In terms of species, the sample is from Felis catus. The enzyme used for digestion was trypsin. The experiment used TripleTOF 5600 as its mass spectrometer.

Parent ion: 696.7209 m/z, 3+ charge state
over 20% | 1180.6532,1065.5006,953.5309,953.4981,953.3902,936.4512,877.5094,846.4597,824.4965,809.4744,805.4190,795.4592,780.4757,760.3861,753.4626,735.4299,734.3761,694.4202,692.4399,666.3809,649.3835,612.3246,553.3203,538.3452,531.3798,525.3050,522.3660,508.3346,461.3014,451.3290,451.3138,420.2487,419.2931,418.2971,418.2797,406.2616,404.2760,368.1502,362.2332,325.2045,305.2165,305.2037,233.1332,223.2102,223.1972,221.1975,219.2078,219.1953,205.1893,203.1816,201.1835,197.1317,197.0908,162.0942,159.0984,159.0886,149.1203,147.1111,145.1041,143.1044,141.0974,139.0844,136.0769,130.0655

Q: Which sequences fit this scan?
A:
  (itraq8)-TFLSAELNLEQSK(itraq8) (prob. 99%)

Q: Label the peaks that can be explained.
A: b1 406.2616; y1 451.3138; y2 538.3452; b2 553.3203; y3-NH3 649.3835; b4-H2O 735.4299; y4 795.4592; b5 824.4965; b6 953.5309; b8 1180.6532